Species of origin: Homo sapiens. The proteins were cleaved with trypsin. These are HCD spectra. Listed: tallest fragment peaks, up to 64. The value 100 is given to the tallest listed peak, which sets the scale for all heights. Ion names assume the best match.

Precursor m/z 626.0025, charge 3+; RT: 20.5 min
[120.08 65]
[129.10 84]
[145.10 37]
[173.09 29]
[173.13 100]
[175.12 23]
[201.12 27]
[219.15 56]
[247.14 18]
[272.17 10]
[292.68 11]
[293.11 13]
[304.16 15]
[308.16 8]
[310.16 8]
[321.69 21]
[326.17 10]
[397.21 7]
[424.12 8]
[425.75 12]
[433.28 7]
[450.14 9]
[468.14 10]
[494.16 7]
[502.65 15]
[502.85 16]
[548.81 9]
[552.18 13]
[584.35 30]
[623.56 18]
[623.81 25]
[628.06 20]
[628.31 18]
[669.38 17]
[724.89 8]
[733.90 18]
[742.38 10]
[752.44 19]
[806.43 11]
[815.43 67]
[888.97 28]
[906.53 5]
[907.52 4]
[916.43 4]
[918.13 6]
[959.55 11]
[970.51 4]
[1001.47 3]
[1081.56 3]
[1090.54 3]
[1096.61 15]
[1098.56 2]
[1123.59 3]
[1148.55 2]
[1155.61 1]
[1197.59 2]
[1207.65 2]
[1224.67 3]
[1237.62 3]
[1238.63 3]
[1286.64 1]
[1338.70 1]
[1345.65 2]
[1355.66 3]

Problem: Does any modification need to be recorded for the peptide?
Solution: No reportable modification.

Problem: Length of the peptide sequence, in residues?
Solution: 16 amino acid residues.

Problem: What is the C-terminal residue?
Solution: That is lysine (K).

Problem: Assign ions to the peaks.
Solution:
ion	m/z
y4	433.28
y9	959.55
y10	1096.61
y10(2+)	548.81
y11	1224.67
y12(2+)	669.38
y13(2+)	733.90
y14(2+)	815.43
y15(2+)	888.97
b2	247.14
y1-H2O	129.10
y13-H2O(2+)	724.89
y14-H2O(2+)	806.43
a2	219.15
imm. F	120.08

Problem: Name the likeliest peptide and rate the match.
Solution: VFYELQHSDKPVGTKK
Chance of being right: 0.99

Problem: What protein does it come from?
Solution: Ubiquitin carboxyl-terminal hydrolase 7 (USP7, Q93009), residues 263 to 278.

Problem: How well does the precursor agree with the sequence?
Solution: The mass error is -1.8 ppm, as the calculated m/z is 626.0036.

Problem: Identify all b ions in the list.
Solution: b2.